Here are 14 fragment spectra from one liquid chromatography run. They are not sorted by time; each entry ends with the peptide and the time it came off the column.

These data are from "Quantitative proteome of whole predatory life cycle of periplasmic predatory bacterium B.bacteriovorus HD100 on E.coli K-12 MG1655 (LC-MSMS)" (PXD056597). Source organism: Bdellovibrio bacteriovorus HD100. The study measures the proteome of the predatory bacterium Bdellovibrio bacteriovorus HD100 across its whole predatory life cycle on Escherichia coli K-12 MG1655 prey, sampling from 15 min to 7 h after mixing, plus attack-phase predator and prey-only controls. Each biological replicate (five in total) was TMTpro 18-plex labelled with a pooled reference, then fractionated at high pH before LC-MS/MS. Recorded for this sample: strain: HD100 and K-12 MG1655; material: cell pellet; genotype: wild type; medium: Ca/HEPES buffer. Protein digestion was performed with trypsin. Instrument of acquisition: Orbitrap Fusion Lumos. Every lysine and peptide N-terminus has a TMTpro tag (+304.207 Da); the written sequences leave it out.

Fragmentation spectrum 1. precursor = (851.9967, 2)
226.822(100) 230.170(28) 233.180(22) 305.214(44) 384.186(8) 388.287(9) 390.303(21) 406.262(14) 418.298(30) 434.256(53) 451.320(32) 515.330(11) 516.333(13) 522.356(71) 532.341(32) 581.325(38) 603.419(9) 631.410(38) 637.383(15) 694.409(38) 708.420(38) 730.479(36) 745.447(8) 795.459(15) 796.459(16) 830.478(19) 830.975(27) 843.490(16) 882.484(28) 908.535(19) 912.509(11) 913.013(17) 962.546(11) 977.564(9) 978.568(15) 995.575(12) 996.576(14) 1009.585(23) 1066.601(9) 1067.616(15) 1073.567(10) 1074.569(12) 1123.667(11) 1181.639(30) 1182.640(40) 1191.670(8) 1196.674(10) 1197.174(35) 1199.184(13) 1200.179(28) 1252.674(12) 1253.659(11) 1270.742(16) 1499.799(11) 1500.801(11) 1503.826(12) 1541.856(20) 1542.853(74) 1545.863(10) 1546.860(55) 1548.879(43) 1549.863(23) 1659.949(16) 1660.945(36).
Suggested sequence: EFLTSIADAK [99%]
What each peak is:
226.822(100)(?) 230.170(28)(?) 233.180(22)(?) 305.214(44)(intact tag) 384.186(8)(?) 388.287(9)(?) 390.303(21)(?) 406.262(14)(a1) 418.298(30)(?) 434.256(53)(b1) 451.320(32)(y1) 515.330(11)(?) 516.333(13)(?) 522.356(71)(y2) 532.341(32)(?) 581.325(38)(b2) 603.419(9)(?) 631.410(38)(?) 637.383(15)(y3) 694.409(38)(b3) 708.420(38)(y4) 730.479(36)(?) 745.447(8)(?) 795.459(15)(b4) 796.459(16)(b4 iso1) 830.478(19)(?) 830.975(27)(?) 843.490(16)(precursor-NH3++) 882.484(28)(b5) 908.535(19)(y6) 912.509(11)(?) 913.013(17)(?) 962.546(11)(?) 977.564(9)(b6-H2O) 978.568(15)(?) 995.575(12)(b6) 996.576(14)(b6 iso1) 1009.585(23)(y7) 1066.601(9)(b7) 1067.616(15)(?) 1073.567(10)(?) 1074.569(12)(?) 1123.667(11)(?) 1181.639(30)(b8) 1182.640(40)(b8 iso1) 1191.670(8)(?) 1196.674(10)(?) 1197.174(35)(?) 1199.184(13)(?) 1200.179(28)(?) 1252.674(12)(b9) 1253.659(11)(?) 1270.742(16)(?) 1499.799(11)(?) 1500.801(11)(?) 1503.826(12)(?) 1541.856(20)(?) 1542.853(74)(?) 1545.863(10)(?) 1546.860(55)(?) 1548.879(43)(?) 1549.863(23)(?) 1659.949(16)(?) 1660.945(36)(?).
Eluted at 78.7 min

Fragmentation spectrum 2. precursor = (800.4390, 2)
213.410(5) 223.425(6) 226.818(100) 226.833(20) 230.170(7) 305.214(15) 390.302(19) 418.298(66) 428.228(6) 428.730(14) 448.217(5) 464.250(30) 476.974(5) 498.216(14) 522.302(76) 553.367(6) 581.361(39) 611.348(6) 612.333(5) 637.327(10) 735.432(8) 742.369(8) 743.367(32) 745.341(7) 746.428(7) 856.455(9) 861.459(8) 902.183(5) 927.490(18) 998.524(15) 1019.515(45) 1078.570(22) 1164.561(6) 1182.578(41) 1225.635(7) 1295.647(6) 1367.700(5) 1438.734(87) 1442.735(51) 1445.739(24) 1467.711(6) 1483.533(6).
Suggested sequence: IYPGVEDFLSR [99%]
What each peak is:
213.410(5)(?) 223.425(6)(?) 226.818(100)(?) 226.833(20)(?) 230.170(7)(?) 305.214(15)(intact tag) 390.302(19)(a1) 418.298(66)(b1) 428.228(6)(?) 428.730(14)(?) 448.217(5)(?) 464.250(30)(?) 476.974(5)(?) 498.216(14)(int(PGVED)) 522.302(76)(y4) 553.367(6)(a2) 581.361(39)(b2) 611.348(6)(?) 612.333(5)(?) 637.327(10)(y5) 735.432(8)(b4) 742.369(8)(?) 743.367(32)(?) 745.341(7)(?) 746.428(7)(?) 856.455(9)(?) 861.459(8)(?) 902.183(5)(?) 927.490(18)(?) 998.524(15)(?) 1019.515(45)(y9) 1078.570(22)(b7) 1164.561(6)(y10-H2O) 1182.578(41)(y10) 1225.635(7)(b8) 1295.647(6)(?) 1367.700(5)(?) 1438.734(87)(?) 1442.735(51)(?) 1445.739(24)(?) 1467.711(6)(?) 1483.533(6)(?).
Eluted at 83.4 min

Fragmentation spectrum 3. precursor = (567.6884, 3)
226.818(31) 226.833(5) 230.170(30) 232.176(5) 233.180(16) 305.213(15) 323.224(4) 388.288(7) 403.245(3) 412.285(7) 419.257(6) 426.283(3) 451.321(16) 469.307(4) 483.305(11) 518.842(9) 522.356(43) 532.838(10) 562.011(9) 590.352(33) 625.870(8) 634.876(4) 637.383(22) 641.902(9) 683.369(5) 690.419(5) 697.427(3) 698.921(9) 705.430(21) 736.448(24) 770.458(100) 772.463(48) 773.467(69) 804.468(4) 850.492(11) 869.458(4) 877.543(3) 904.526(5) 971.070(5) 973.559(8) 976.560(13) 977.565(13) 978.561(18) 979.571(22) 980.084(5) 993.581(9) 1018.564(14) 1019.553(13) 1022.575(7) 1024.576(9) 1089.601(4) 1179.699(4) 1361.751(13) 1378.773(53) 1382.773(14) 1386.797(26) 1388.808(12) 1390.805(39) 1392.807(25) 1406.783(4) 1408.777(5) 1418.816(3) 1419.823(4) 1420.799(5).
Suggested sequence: NKNVDAK [99%]
What each peak is:
226.818(31)(?) 226.833(5)(?) 230.170(30)(?) 232.176(5)(?) 233.180(16)(?) 305.213(15)(intact tag) 323.224(4)(?) 388.288(7)(?) 403.245(3)(?) 412.285(7)(?) 419.257(6)(b1) 426.283(3)(b2++) 451.321(16)(y1) 469.307(4)(?) 483.305(11)(b3++) 518.842(9)(?) 522.356(43)(y2) 532.838(10)(b4++) 562.011(9)(precursor-NH3+++) 590.352(33)(b5++) 625.870(8)(b6++) 634.876(4)(?) 637.383(22)(y3) 641.902(9)(y6++) 683.369(5)(?) 690.419(5)(?) 697.427(3)(?) 698.921(9)(?) 705.430(21)(?) 736.448(24)(y4) 770.458(100)(?) 772.463(48)(?) 773.467(69)(?) 804.468(4)(?) 850.492(11)(y5) 869.458(4)(?) 877.543(3)(?) 904.526(5)(?) 971.070(5)(?) 973.559(8)(?) 976.560(13)(?) 977.565(13)(?) 978.561(18)(?) 979.571(22)(?) 980.084(5)(?) 993.581(9)(?) 1018.564(14)(?) 1019.553(13)(?) 1022.575(7)(?) 1024.576(9)(?) 1089.601(4)(?) 1179.699(4)(b5) 1361.751(13)(?) 1378.773(53)(?) 1382.773(14)(?) 1386.797(26)(?) 1388.808(12)(?) 1390.805(39)(?) 1392.807(25)(?) 1406.783(4)(?) 1408.777(5)(?) 1418.816(3)(?) 1419.823(4)(?) 1420.799(5)(?).
Eluted at 37.9 min

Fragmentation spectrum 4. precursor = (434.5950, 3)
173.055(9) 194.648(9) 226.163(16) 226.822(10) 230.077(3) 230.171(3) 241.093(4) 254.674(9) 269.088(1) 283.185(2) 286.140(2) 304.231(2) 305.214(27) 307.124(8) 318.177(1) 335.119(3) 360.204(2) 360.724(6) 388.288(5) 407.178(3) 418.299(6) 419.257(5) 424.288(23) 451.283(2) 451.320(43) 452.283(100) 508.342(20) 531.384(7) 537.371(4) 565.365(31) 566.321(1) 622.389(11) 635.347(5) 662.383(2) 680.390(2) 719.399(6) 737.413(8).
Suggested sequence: FIGDGGK [99%]
What each peak is:
173.055(9)(int(GD)) 194.648(9)(?) 226.163(16)(y1++) 226.822(10)(?) 230.077(3)(int(GDG)) 230.171(3)(?) 241.093(4)(?) 254.674(9)(y2++) 269.088(1)(?) 283.185(2)(y3++) 286.140(2)(int(IGD)) 304.231(2)(?) 305.214(27)(intact tag) 307.124(8)(?) 318.177(1)(?) 335.119(3)(?) 360.204(2)(y5-H2O++) 360.724(6)(?) 388.288(5)(?) 407.178(3)(?) 418.299(6)(?) 419.257(5)(?) 424.288(23)(a1) 451.283(2)(?) 451.320(43)(y1) 452.283(100)(b1) 508.342(20)(y2) 531.384(7)(?) 537.371(4)(a2) 565.365(31)(b2) 566.321(1)(?) 622.389(11)(b3) 635.347(5)(?) 662.383(2)(y4-H2O) 680.390(2)(y4) 719.399(6)(b4-H2O) 737.413(8)(b4).
Eluted at 56.9 min

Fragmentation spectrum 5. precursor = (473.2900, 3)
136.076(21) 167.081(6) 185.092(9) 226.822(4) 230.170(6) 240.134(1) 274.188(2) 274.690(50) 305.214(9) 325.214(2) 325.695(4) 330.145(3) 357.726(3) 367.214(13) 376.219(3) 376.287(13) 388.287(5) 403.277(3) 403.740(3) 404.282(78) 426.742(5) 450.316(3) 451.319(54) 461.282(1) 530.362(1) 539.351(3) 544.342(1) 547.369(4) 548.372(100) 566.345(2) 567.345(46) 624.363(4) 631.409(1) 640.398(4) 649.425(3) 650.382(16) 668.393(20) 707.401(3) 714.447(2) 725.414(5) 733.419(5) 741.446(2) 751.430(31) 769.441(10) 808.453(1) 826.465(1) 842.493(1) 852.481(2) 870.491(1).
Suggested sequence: VYTTTPK [99%]
What each peak is:
136.076(21)(imm Y) 167.081(6)(?) 185.092(9)(?) 226.822(4)(?) 230.170(6)(?) 240.134(1)(?) 274.188(2)(?) 274.690(50)(y2++) 305.214(9)(intact tag) 325.214(2)(y3++) 325.695(4)(?) 330.145(3)(?) 357.726(3)(?) 367.214(13)(?) 376.219(3)(?) 376.287(13)(a1) 388.287(5)(?) 403.277(3)(?) 403.740(3)(?) 404.282(78)(b1) 426.742(5)(?) 450.316(3)(?) 451.319(54)(y1) 461.282(1)(?) 530.362(1)(y2-H2O) 539.351(3)(a2) 544.342(1)(?) 547.369(4)(?) 548.372(100)(y2) 566.345(2)(?) 567.345(46)(b2) 624.363(4)(?) 631.409(1)(y3-H2O) 640.398(4)(a3) 649.425(3)(y3) 650.382(16)(b3-H2O) 668.393(20)(b3) 707.401(3)(?) 714.447(2)(?) 725.414(5)(?) 733.419(5)(?) 741.446(2)(a4) 751.430(31)(b4-H2O) 769.441(10)(b4) 808.453(1)(?) 826.465(1)(?) 842.493(1)(a5) 852.481(2)(b5-H2O) 870.491(1)(b5).
Eluted at 48.5 min

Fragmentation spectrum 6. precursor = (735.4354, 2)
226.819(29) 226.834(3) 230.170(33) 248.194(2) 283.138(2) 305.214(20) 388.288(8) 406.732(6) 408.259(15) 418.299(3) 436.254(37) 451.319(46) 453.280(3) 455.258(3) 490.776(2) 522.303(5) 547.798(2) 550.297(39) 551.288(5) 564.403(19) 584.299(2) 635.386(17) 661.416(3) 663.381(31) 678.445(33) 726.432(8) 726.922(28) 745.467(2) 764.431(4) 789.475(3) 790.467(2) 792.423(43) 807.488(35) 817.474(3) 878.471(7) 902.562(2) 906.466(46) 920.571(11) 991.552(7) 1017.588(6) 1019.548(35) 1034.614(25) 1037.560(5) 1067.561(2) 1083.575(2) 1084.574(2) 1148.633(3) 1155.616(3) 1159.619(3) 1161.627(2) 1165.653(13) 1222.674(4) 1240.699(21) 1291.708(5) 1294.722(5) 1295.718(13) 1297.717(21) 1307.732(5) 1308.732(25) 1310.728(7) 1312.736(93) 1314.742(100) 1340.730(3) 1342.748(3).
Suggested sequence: MNIENLK [95%]
What each peak is:
226.819(29)(?) 226.834(3)(?) 230.170(33)(?) 248.194(2)(?) 283.138(2)(?) 305.214(20)(intact tag) 388.288(8)(?) 406.732(6)(?) 408.259(15)(a1) 418.299(3)(?) 436.254(37)(b1) 451.319(46)(y1) 453.280(3)(?) 455.258(3)(?) 490.776(2)(?) 522.303(5)(a2) 547.798(2)(?) 550.297(39)(b2) 551.288(5)(?) 564.403(19)(y2) 584.299(2)(?) 635.386(17)(a3) 661.416(3)(y3-NH3) 663.381(31)(b3) 678.445(33)(y3) 726.432(8)(precursor-H2O++) 726.922(28)(precursor-NH3++) 745.467(2)(?) 764.431(4)(a4) 789.475(3)(y4-H2O) 790.467(2)(y4-NH3) 792.423(43)(b4) 807.488(35)(y4) 817.474(3)(?) 878.471(7)(a5) 902.562(2)(y5-H2O) 906.466(46)(b5) 920.571(11)(y5) 991.552(7)(a6) 1017.588(6)(y6-NH3) 1019.548(35)(b6) 1034.614(25)(y6) 1037.560(5)(?) 1067.561(2)(?) 1083.575(2)(?) 1084.574(2)(?) 1148.633(3)(?) 1155.616(3)(?) 1159.619(3)(?) 1161.627(2)(?) 1165.653(13)(?) 1222.674(4)(?) 1240.699(21)(?) 1291.708(5)(?) 1294.722(5)(?) 1295.718(13)(?) 1297.717(21)(?) 1307.732(5)(?) 1308.732(25)(?) 1310.728(7)(?) 1312.736(93)(?) 1314.742(100)(?) 1340.730(3)(?) 1342.748(3)(?).
Eluted at 65.9 min

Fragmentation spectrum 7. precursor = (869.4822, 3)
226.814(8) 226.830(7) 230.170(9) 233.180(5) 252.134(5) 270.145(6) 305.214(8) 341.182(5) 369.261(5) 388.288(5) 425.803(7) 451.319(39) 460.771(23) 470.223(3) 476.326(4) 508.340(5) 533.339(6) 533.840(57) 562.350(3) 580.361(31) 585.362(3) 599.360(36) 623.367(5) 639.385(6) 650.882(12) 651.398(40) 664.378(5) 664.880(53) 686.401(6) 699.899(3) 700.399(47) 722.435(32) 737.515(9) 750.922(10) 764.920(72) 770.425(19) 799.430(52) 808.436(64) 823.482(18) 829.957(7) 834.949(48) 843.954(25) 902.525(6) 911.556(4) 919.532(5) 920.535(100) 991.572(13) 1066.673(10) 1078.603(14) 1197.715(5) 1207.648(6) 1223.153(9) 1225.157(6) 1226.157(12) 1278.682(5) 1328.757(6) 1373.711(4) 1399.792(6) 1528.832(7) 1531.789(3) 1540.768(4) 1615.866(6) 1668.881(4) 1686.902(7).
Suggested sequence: KITDMMAESAPTAAEK [99%]
What each peak is:
226.814(8)(?) 226.830(7)(?) 230.170(9)(?) 233.180(5)(?) 252.134(5)(int(APT-H2O)) 270.145(6)(int(APT)) 305.214(8)(intact tag) 341.182(5)(int(APTA)) 369.261(5)(b1++) 388.288(5)(?) 425.803(7)(b2++) 451.319(39)(y1) 460.771(23)(y6++) 470.223(3)(int(PTAAE)) 476.326(4)(b3++) 508.340(5)(?) 533.339(6)(?) 533.840(57)(b4++) 562.350(3)(y2-H2O) 580.361(31)(y2) 585.362(3)(?) 599.360(36)(b5++) 623.367(5)(?) 639.385(6)(?) 650.882(12)(?) 651.398(40)(y3) 664.378(5)(?) 664.880(53)(b6++) 686.401(6)(?) 699.899(3)(?) 700.399(47)(b7++) 722.435(32)(y4) 737.515(9)(b1) 750.922(10)(?) 764.920(72)(b8++) 770.425(19)(?) 799.430(52)(b9-H2O++) 808.436(64)(b9++) 823.482(18)(y5) 829.957(7)(?) 834.949(48)(b10-H2O++) 843.954(25)(b10++) 902.525(6)(y6-H2O) 911.556(4)(?) 919.532(5)(?) 920.535(100)(y6) 991.572(13)(y7) 1066.673(10)(b4) 1078.603(14)(y8) 1197.715(5)(b5) 1207.648(6)(y9) 1223.153(9)(?) 1225.157(6)(?) 1226.157(12)(?) 1278.682(5)(y10) 1328.757(6)(b6) 1373.711(4)(?) 1399.792(6)(b7) 1528.832(7)(b8) 1531.789(3)(?) 1540.768(4)(y12) 1615.866(6)(b9) 1668.881(4)(b10-H2O) 1686.902(7)(b10).
Eluted at 67.0 min

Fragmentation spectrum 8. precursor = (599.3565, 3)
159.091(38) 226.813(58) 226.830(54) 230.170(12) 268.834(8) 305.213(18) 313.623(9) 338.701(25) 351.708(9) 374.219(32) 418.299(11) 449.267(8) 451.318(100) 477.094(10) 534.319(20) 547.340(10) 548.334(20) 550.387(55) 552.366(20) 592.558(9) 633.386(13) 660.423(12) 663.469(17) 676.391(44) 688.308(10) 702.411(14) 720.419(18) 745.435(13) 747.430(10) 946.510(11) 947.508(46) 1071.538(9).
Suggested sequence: GSVQAAEWLVK [99%]
What each peak is:
159.091(38)(imm W) 226.813(58)(?) 226.830(54)(?) 230.170(12)(?) 268.834(8)(?) 305.213(18)(intact tag) 313.623(9)(?) 338.701(25)(?) 351.708(9)(?) 374.219(32)(?) 418.299(11)(?) 449.267(8)(b2) 451.318(100)(y1) 477.094(10)(?) 534.319(20)(?) 547.340(10)(?) 548.334(20)(b3) 550.387(55)(y2) 552.366(20)(?) 592.558(9)(?) 633.386(13)(?) 660.423(12)(?) 663.469(17)(y3) 676.391(44)(b4) 688.308(10)(?) 702.411(14)(?) 720.419(18)(?) 745.435(13)(?) 747.430(10)(b5) 946.510(11)(?) 947.508(46)(b7) 1071.538(9)(?).
Eluted at 77.2 min

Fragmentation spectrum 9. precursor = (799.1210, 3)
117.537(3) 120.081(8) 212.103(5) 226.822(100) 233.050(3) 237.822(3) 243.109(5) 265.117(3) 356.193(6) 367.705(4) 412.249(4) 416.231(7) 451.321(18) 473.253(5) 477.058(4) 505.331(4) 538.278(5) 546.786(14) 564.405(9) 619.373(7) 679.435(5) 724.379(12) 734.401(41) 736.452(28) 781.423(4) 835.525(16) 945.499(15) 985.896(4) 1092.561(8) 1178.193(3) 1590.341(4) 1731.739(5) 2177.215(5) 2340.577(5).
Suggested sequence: TVNDPNFLNQLVGDIK [99%]
What each peak is:
117.537(3)(?) 120.081(8)(imm F) 212.103(5)(int(PN)) 226.822(100)(?) 233.050(3)(?) 237.822(3)(?) 243.109(5)(int(NQ)) 265.117(3)(?) 356.193(6)(int(LNQ)) 367.705(4)(?) 412.249(4)(?) 416.231(7)(?) 451.321(18)(y1) 473.253(5)(?) 477.058(4)(?) 505.331(4)(b2) 538.278(5)(?) 546.786(14)(?) 564.405(9)(y2) 619.373(7)(b3) 679.435(5)(y3) 724.379(12)(?) 734.401(41)(b4) 736.452(28)(y4) 781.423(4)(?) 835.525(16)(y5) 945.499(15)(b6) 985.896(4)(?) 1092.561(8)(b7) 1178.193(3)(?) 1590.341(4)(?) 1731.739(5)(?) 2177.215(5)(?) 2340.577(5)(?).
Eluted at 89.7 min

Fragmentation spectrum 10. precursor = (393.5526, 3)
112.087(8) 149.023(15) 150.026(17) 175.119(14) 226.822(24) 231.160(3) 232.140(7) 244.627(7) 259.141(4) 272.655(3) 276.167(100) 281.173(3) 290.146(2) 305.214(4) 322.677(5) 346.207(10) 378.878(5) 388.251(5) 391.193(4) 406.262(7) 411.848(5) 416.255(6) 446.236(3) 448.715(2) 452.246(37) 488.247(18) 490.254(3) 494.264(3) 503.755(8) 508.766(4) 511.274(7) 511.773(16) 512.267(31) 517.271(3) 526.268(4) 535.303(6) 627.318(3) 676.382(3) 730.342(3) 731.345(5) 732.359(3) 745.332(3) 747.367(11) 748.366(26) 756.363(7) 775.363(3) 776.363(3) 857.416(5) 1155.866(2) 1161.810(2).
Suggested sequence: TERPDTR [99%]
What each peak is:
112.087(8)(imm R-NH3) 149.023(15)(?) 150.026(17)(?) 175.119(14)(y1) 226.822(24)(?) 231.160(3)(?) 232.140(7)(?) 244.627(7)(y4++) 259.141(4)(y2-NH3) 272.655(3)(?) 276.167(100)(y2) 281.173(3)(?) 290.146(2)(?) 305.214(4)(intact tag) 322.677(5)(y5++) 346.207(10)(b3++) 378.878(5)(?) 388.251(5)(?) 391.193(4)(y3) 406.262(7)(b1) 411.848(5)(?) 416.255(6)(?) 446.236(3)(?) 448.715(2)(?) 452.246(37)(b5++) 488.247(18)(y4) 490.254(3)(?) 494.264(3)(?) 503.755(8)(?) 508.766(4)(?) 511.274(7)(?) 511.773(16)(?) 512.267(31)(?) 517.271(3)(?) 526.268(4)(?) 535.303(6)(b2) 627.318(3)(y5-NH3) 676.382(3)(?) 730.342(3)(?) 731.345(5)(?) 732.359(3)(?) 745.332(3)(?) 747.367(11)(?) 748.366(26)(?) 756.363(7)(y6-NH3) 775.363(3)(?) 776.363(3)(?) 857.416(5)(?) 1155.866(2)(?) 1161.810(2)(?).
Eluted at 19.4 min

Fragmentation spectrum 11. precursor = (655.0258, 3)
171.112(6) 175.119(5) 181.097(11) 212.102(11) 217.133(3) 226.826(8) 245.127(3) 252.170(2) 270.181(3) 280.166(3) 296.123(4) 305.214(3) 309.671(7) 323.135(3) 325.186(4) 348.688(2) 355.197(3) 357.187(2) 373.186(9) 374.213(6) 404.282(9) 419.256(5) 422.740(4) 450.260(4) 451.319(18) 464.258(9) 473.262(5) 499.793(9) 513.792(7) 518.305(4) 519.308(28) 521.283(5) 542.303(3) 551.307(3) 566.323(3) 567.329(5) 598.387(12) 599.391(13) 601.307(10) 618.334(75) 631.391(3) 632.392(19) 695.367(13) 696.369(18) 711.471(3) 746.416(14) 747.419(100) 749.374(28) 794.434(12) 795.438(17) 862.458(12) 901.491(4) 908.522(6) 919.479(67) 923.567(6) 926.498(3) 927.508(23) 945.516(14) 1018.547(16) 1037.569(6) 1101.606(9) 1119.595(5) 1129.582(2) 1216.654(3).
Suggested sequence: VDIDPTVGLMPFQAR [99%]
What each peak is:
171.112(6)(int(GL)) 175.119(5)(y1) 181.097(11)(?) 212.102(11)(?) 217.133(3)(int(PF-CO)) 226.826(8)(?) 245.127(3)(int(PF)) 252.170(2)(?) 270.181(3)(int(VGL)) 280.166(3)(?) 296.123(4)(?) 305.214(3)(intact tag) 309.671(7)(y5++) 323.135(3)(?) 325.186(4)(?) 348.688(2)(?) 355.197(3)(int(PTVG)) 357.187(2)(y3-NH3) 373.186(9)(int(PFQ)) 374.213(6)(y3) 404.282(9)(b1) 419.256(5)(?) 422.740(4)(?) 450.260(4)(?) 451.319(18)(?) 464.258(9)(?) 473.262(5)(?) 499.793(9)(?) 513.792(7)(?) 518.305(4)(?) 519.308(28)(b2) 521.283(5)(y4) 542.303(3)(?) 551.307(3)(?) 566.323(3)(?) 567.329(5)(?) 598.387(12)(?) 599.391(13)(?) 601.307(10)(y5-NH3) 618.334(75)(y5) 631.391(3)(?) 632.392(19)(b3) 695.367(13)(?) 696.369(18)(?) 711.471(3)(?) 746.416(14)(?) 747.419(100)(b4) 749.374(28)(y6) 794.434(12)(?) 795.438(17)(?) 862.458(12)(y7) 901.491(4)(?) 908.522(6)(?) 919.479(67)(y8) 923.567(6)(?) 926.498(3)(?) 927.508(23)(b6-H2O) 945.516(14)(b6) 1018.547(16)(y9) 1037.569(6)(?) 1101.606(9)(b8) 1119.595(5)(y10) 1129.582(2)(?) 1216.654(3)(y11).
Eluted at 85.6 min

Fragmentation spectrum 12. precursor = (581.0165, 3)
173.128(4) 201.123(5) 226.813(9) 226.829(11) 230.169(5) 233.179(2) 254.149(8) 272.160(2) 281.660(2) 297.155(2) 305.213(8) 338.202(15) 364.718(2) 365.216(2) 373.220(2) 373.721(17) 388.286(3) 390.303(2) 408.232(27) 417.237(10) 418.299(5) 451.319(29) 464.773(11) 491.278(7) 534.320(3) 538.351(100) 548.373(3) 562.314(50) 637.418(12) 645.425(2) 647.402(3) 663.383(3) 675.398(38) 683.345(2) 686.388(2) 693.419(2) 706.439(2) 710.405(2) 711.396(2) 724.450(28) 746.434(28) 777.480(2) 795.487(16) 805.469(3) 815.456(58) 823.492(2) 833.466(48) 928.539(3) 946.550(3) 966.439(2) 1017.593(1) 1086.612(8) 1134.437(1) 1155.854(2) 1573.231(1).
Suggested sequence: GEALASIASVSK [99%]
What each peak is:
173.128(4)(int(SI-CO)) 201.123(5)(int(SI)) 226.813(9)(?) 226.829(11)(?) 230.169(5)(?) 233.179(2)(?) 254.149(8)(int(LAS-H2O)) 272.160(2)(int(LAS)) 281.660(2)(?) 297.155(2)(?) 305.213(8)(intact tag) 338.202(15)(?) 364.718(2)(?) 365.216(2)(?) 373.220(2)(?) 373.721(17)(?) 388.286(3)(?) 390.303(2)(?) 408.232(27)(?) 417.237(10)(?) 418.299(5)(?) 451.319(29)(y1) 464.773(11)(?) 491.278(7)(b2) 534.320(3)(a3) 538.351(100)(y2) 548.373(3)(?) 562.314(50)(b3) 637.418(12)(y3) 645.425(2)(?) 647.402(3)(a4) 663.383(3)(?) 675.398(38)(b4) 683.345(2)(?) 686.388(2)(?) 693.419(2)(?) 706.439(2)(y4-H2O) 710.405(2)(?) 711.396(2)(?) 724.450(28)(y4) 746.434(28)(b5) 777.480(2)(y5-H2O) 795.487(16)(y5) 805.469(3)(a6) 815.456(58)(b6-H2O) 823.492(2)(?) 833.466(48)(b6) 928.539(3)(b7-H2O) 946.550(3)(b7) 966.439(2)(?) 1017.593(1)(b8) 1086.612(8)(b9-H2O) 1134.437(1)(?) 1155.854(2)(?) 1573.231(1)(?).
Eluted at 69.2 min

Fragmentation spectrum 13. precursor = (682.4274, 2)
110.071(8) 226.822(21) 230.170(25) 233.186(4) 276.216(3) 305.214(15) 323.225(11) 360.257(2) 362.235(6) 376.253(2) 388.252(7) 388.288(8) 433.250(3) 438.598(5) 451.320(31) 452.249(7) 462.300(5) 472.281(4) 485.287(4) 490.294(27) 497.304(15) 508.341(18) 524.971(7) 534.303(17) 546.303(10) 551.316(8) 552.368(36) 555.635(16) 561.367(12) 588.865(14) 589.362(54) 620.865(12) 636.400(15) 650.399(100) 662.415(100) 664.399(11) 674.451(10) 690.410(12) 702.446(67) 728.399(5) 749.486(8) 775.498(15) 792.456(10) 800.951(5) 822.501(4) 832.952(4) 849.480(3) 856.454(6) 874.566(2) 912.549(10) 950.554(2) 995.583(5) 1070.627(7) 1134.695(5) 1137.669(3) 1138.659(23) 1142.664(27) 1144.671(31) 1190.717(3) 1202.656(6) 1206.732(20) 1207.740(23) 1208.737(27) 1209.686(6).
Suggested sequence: GQVIPNK [90%]
What each peak is:
110.071(8)(?) 226.822(21)(?) 230.170(25)(?) 233.186(4)(?) 276.216(3)(?) 305.214(15)(intact tag) 323.225(11)(?) 360.257(2)(?) 362.235(6)(b1) 376.253(2)(?) 388.252(7)(y4++) 388.288(8)(?) 433.250(3)(?) 438.598(5)(?) 451.320(31)(y1) 452.249(7)(?) 462.300(5)(a2) 472.281(4)(b2-H2O) 485.287(4)(?) 490.294(27)(b2) 497.304(15)(?) 508.341(18)(?) 524.971(7)(?) 534.303(17)(?) 546.303(10)(?) 551.316(8)(?) 552.368(36)(?) 555.635(16)(?) 561.367(12)(a3) 588.865(14)(?) 589.362(54)(b3) 620.865(12)(?) 636.400(15)(?) 650.399(100)(?) 662.415(100)(y3) 664.399(11)(?) 674.451(10)(a4) 690.410(12)(?) 702.446(67)(b4) 728.399(5)(?) 749.486(8)(?) 775.498(15)(y4) 792.456(10)(?) 800.951(5)(?) 822.501(4)(?) 832.952(4)(?) 849.480(3)(?) 856.454(6)(?) 874.566(2)(y5) 912.549(10)(?) 950.554(2)(?) 995.583(5)(?) 1070.627(7)(?) 1134.695(5)(?) 1137.669(3)(?) 1138.659(23)(?) 1142.664(27)(?) 1144.671(31)(?) 1190.717(3)(?) 1202.656(6)(?) 1206.732(20)(?) 1207.740(23)(?) 1208.737(27)(?) 1209.686(6)(?).
Eluted at 49.9 min

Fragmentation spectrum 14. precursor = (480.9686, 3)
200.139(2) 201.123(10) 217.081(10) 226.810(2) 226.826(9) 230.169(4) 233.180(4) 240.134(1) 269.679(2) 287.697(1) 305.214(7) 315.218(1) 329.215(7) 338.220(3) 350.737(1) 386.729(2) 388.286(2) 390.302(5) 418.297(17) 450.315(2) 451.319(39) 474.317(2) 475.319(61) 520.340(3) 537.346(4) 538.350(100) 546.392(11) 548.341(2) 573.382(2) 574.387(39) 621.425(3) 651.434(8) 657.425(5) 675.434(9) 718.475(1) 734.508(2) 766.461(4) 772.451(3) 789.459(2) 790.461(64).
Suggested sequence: LGVTDISK [99%]
What each peak is:
200.139(2)(?) 201.123(10)(int(VT)) 217.081(10)(int(TD)) 226.810(2)(?) 226.826(9)(?) 230.169(4)(?) 233.180(4)(?) 240.134(1)(?) 269.679(2)(y2++) 287.697(1)(?) 305.214(7)(intact tag) 315.218(1)(?) 329.215(7)(?) 338.220(3)(?) 350.737(1)(?) 386.729(2)(?) 388.286(2)(?) 390.302(5)(a1) 418.297(17)(b1) 450.315(2)(?) 451.319(39)(y1) 474.317(2)(?) 475.319(61)(b2) 520.340(3)(y2-H2O) 537.346(4)(?) 538.350(100)(y2) 546.392(11)(a3) 548.341(2)(?) 573.382(2)(?) 574.387(39)(b3) 621.425(3)(?) 651.434(8)(y3) 657.425(5)(b4-H2O) 675.434(9)(b4) 718.475(1)(?) 734.508(2)(?) 766.461(4)(y4) 772.451(3)(b5-H2O) 789.459(2)(?) 790.461(64)(b5).
Eluted at 63.1 min